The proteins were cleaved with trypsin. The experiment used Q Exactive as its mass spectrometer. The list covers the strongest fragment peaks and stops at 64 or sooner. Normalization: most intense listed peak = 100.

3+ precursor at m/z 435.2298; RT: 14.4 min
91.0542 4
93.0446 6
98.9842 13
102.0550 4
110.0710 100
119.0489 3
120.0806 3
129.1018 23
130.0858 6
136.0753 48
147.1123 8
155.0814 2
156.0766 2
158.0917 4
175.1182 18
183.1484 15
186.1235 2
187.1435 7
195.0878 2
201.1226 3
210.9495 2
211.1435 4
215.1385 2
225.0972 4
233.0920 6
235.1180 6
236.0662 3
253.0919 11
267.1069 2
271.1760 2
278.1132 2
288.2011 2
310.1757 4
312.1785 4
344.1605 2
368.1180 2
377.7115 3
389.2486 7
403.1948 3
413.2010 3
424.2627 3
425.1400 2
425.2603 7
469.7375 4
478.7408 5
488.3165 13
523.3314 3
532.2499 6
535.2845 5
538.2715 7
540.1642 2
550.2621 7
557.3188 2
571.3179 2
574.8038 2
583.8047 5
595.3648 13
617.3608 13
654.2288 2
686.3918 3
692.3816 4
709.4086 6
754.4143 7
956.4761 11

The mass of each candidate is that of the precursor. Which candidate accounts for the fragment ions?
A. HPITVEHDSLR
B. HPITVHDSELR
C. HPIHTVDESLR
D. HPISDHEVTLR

Pick D, HPISDHEVTLR.

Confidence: 99%
Peaks accounted for: 102.0550 [imm E], 110.0710 [imm H], 158.0917 [y_1-NH3], 175.1182 [y_1], 183.1484 [int(PI-CO)], 186.1235 [y_3-H2O++], 187.1435 [int(TL-CO)], 201.1226 [int(IS)], 211.1435 [int(PI)], 215.1385 [int(TL)], 225.0972 [int(DH-CO)], 235.1180 [b_2], 253.0919 [int(DH)], 267.1069 [int(HE)], 271.1760 [y_2-NH3], 288.2011 [y_2], 344.1605 [b_6++], 377.7115 [y_6++], 389.2486 [y_3], 413.2010 [int(PISD)], 469.7375 [y_8-H2O++], 478.7408 [y_8++], 488.3165 [y_4], 532.2499 [b_5-H2O], 535.2845 [y_9++], 550.2621 [b_5], 574.8038 [y_10-H2O++], 583.8047 [y_10++], 617.3608 [y_5], 754.4143 [y_6], 956.4761 [y_8]